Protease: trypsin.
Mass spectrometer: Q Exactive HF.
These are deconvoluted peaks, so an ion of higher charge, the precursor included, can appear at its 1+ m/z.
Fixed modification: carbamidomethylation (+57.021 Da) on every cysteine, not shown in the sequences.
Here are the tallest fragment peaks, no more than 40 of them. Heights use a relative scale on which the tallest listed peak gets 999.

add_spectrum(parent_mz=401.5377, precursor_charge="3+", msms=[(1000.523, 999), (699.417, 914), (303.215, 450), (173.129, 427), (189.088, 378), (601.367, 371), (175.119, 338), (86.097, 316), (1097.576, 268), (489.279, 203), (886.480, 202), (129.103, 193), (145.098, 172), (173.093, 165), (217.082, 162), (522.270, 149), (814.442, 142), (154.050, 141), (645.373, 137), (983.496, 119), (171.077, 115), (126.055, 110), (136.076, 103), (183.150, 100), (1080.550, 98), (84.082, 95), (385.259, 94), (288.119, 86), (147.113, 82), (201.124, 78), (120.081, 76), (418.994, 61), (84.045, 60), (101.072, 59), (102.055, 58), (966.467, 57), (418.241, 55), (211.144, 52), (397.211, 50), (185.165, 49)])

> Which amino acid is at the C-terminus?
R, that is, arginine.

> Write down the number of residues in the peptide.
11 amino acid residues.

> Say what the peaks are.
84.045 (immonium E-18); 84.082 (immonium K-17); 86.097 (immonium L/I); 102.055 (immonium E); 145.098 (int(TA-28)); 173.093 (int(TA)); 175.119 (y1); 183.150 (int(PL-28)); 189.088 (a2); 211.144 (int(PL)); 217.082 (b2); 288.119 (int(TAD)); 303.215 (y2); 397.211 (int(ADPL)); 418.241 (y3); 489.279 (y4); 699.417 (y6); 814.442 (y7)

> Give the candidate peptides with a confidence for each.
SETADPLADKR
Reliability: 0.99

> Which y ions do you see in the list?
y1, y2, y3, y4, y6 and y7.

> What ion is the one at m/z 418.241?
That's y3 at m/z 418.241, in other words the last 3 residues (DKR), charge 1+.